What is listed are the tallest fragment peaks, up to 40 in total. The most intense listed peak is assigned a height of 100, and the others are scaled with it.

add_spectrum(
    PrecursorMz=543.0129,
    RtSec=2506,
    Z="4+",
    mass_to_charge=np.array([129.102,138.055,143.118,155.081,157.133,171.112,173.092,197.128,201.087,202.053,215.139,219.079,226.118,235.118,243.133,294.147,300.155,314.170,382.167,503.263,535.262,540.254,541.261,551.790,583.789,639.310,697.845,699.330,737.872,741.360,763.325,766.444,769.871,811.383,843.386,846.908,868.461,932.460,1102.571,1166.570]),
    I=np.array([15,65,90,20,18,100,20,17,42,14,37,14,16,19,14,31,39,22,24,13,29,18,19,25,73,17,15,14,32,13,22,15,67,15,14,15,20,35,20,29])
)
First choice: VAELAM[Oxidation]GSVEPHGVNRPDM[Oxidation]K
Confidence: confident
Chemical formula: C90H149N27O31S2
Theoretical neutral mass: 2168.0354 Da
Bonds covered: 10 of 19
Precursor neutral mass: 2168.022 Da
Residues the ladder does not order: V1-A2, L4-A5, V9-E10, G13-D18, M19-K20
What each peak is: {"y1-H2O": 129.102, "a2": 143.118, "b2": 171.112, "AE-CO internal": 173.092, "AE internal": 201.087, "EL-CO internal": 215.139, "AM[Oxidation] internal": 219.079, "PH internal": 235.118, "EL internal": 243.133, "y2": 294.147, "b3": 300.155, "AEL internal": 314.170, "y9-CH4SO++": 503.263, "y9++": 535.262, "y10-CH4SO++": 551.790, "y10++": 583.789, "y11-H2O++": 639.310, "y12++": 697.845, "y14-CH4SO++": 737.872, "y13++": 741.360, "y14++": 769.871, "y15++": 843.386, "y8-CH4SO": 868.461, "y8": 932.460, "y10-CH4SO": 1102.571, "y10": 1166.570}

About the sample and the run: organism=Marchantia polymorpha. Digest: trypsin. The mass spectrometer used was Orbitrap Exploris 480, with HCD as the fragmentation method.